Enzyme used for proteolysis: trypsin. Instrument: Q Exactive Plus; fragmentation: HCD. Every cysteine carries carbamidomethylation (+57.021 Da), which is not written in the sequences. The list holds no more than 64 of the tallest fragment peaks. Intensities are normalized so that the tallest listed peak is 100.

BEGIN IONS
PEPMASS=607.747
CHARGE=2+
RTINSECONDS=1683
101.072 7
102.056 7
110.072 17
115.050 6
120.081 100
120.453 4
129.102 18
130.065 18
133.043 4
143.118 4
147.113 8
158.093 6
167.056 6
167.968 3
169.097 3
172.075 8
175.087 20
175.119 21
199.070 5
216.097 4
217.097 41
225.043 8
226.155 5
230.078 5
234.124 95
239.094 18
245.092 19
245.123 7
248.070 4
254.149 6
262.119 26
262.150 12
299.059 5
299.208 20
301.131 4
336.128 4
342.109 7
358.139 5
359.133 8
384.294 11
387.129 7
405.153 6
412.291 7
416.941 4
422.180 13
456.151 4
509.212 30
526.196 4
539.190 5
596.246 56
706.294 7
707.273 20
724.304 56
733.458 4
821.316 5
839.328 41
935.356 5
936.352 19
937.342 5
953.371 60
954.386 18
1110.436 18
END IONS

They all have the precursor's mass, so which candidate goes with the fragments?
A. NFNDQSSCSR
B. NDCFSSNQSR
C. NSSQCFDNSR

NFNDQSSCSR (A).

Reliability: 99%
Fragment annotation: 101.072 Imm-Q; 120.081 Imm-F; 133.043 Imm-C(cam); 158.093 y1-NH3; 175.119 y1; 216.097 QS internal; 230.078 ND internal; 234.124 a2; 245.092 b2-NH3; 245.123 y2-NH3; 248.070 SC internal; 262.119 b2; 262.150 y2; 359.133 b3-NH3; 405.153 y3-NH3; 422.180 y3; 509.212 y4; 596.246 y5; 706.294 y6-H2O; 707.273 y6-NH3; 724.304 y6; 821.316 y7-H2O; 839.328 y7; 935.356 y8-H2O; 936.352 y8-NH3; 953.371 y8